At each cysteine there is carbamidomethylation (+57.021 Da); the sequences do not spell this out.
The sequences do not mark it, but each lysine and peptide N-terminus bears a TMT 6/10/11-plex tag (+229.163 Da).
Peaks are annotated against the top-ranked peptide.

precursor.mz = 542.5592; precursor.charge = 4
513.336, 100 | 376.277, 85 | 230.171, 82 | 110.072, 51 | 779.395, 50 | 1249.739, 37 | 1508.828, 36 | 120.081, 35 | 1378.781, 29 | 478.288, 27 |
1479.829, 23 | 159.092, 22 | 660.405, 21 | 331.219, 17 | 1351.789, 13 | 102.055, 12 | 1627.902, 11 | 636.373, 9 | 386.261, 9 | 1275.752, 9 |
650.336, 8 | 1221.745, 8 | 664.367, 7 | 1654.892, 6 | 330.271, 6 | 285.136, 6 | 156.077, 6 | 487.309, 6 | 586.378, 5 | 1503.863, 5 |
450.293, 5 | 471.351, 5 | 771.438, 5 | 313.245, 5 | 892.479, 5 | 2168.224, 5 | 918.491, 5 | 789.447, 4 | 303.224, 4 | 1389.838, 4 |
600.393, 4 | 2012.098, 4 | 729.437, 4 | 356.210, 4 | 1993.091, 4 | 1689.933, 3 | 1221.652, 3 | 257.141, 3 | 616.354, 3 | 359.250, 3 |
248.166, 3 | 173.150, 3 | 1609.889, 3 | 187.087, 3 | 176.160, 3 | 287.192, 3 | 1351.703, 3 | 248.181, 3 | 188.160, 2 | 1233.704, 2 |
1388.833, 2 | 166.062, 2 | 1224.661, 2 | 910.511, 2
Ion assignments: 102.055: E immonium | 110.072: H immonium | 120.081: F immonium | 159.092: W immonium | 230.171: intact tag | 257.141: int FH-28 | 285.136: int FH | 303.224: a1 | 331.219: b1 | 359.250: y1-17 | 376.277: y1 | 450.293: a2 | 471.351: int LK | 478.288: b2 | 487.309: int KE | 513.336: y2 | 586.378: int DLK | 600.393: int LKE | 616.354: int KEE | 636.373: a3 | 660.405: y3 | 664.367: b3 | 729.437: int LKEE | 771.438: y4-18 | 779.395: b4 | 789.447: y4 | 892.479: b5 | 918.491: y5 | 1221.745: a6 | 1249.739: b6 | 1275.752: y6 | 1378.781: b7 | 1388.833: y7 | 1503.863: y8 | 1654.892: b9 | 1689.933: y9
Top candidate: TFWDLKEEFHK (prob. 99%)
Molecular formula: C95[13C]12H158N19[15N]3O25
Mass error: -0.2 ppm
Backbone bonds with an ion: 10 of 10
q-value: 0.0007
Protein match: TRAF family member-associated NF-kappa-B activator (TANK, Q92844)
Observed mass: 2166.208 Da
Order not shown by the fragments: none

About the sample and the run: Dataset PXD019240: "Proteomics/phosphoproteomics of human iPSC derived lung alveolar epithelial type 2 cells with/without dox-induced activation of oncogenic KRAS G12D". Sample organism: Homo sapiens. Sample details: strain: iPSC line with NKX2-1 GFP and SFTPC tdTomato reporters; material: iPSC-derived alveolar epithelial type 2 cells; genotype: doxycycline-inducible KRAS G12D in AAVS1; extract: whole proteome; tmt mix: doxycycline vs vehicle. Proteins were proteolysed with trypsin. Analysis was carried out on Q Exactive HF-X. Peaks come from MaxQuant's processed lists, in which most multiply charged fragments are given as 1+.